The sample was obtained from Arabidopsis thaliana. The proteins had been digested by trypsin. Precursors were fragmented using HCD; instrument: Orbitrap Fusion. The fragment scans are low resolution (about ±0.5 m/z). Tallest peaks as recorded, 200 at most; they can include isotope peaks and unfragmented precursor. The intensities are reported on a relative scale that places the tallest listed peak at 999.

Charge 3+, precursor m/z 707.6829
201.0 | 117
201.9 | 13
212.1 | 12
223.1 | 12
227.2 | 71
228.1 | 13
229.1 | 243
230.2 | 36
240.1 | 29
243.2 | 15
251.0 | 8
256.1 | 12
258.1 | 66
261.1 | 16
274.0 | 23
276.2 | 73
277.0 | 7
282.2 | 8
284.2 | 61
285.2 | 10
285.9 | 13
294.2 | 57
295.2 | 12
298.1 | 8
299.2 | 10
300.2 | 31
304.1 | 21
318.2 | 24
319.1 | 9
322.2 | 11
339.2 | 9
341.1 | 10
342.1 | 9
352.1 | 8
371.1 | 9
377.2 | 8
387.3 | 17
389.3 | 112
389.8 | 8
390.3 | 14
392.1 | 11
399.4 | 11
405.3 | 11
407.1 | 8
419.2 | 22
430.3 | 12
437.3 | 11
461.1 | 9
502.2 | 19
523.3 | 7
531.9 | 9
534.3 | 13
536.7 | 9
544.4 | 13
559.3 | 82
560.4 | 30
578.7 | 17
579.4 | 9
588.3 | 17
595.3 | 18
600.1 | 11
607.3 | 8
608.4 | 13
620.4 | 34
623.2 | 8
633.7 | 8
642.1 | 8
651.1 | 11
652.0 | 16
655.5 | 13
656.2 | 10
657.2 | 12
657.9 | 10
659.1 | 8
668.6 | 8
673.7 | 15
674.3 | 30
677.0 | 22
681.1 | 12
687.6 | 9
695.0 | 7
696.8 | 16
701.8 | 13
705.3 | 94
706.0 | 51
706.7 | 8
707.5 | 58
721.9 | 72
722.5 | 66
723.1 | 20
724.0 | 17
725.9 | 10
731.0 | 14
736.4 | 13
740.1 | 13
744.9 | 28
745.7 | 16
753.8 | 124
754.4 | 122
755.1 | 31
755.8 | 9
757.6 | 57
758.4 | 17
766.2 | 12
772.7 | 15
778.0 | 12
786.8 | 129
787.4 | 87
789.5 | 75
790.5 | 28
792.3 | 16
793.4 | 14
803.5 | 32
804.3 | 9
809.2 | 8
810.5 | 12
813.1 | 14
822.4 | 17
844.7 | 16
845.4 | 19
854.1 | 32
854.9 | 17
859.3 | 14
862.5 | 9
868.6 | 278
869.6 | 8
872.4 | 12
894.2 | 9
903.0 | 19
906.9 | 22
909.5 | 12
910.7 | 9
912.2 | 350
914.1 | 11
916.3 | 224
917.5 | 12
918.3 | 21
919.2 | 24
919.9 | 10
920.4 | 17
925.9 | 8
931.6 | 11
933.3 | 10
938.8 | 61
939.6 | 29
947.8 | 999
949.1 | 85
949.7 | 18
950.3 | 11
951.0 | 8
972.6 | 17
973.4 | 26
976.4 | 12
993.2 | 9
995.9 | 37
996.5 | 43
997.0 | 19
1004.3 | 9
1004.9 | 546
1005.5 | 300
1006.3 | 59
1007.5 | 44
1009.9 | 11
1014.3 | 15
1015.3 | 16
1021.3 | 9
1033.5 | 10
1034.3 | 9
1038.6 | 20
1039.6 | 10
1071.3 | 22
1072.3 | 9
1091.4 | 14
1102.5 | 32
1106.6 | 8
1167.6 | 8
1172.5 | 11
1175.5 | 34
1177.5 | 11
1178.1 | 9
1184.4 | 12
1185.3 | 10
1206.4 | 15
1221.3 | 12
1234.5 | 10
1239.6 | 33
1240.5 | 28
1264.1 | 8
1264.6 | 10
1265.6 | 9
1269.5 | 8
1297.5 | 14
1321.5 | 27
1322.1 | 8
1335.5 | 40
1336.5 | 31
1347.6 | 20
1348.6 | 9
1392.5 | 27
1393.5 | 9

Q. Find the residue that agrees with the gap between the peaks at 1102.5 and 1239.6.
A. The residue matching the gap of 137.1 is histidine (H), residue mass 137.1.

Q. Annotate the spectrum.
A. 227.2 = b2, 276.2 = y2-18, 284.2 = b3, 294.2 = y2, 389.3 = y3-18, 620.4 = y10^2, 677.0 = y11^2, 705.3 = y12^2, 753.8 = y13^2, 757.6 = b14^2, 789.5 = y14^2, 854.1 = y15^2, 947.8 = y17^2, 973.4 = y8, 1004.9 = y18^2, 1102.5 = y9, 1239.6 = y10, 1240.5 = y10 isotope

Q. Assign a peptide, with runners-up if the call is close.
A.
1. LIGMEAPGIHETTYNSIM[+15.9949]K [0.99]

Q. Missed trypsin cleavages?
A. No.

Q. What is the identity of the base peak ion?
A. At m/z 947.8: y17^2, corresponding to the last 17 residues (GMEAPGIHETTYNSIMK), charge 2+.

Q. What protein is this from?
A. Actin-7 (ACT7, P53492), residues 268 to 286.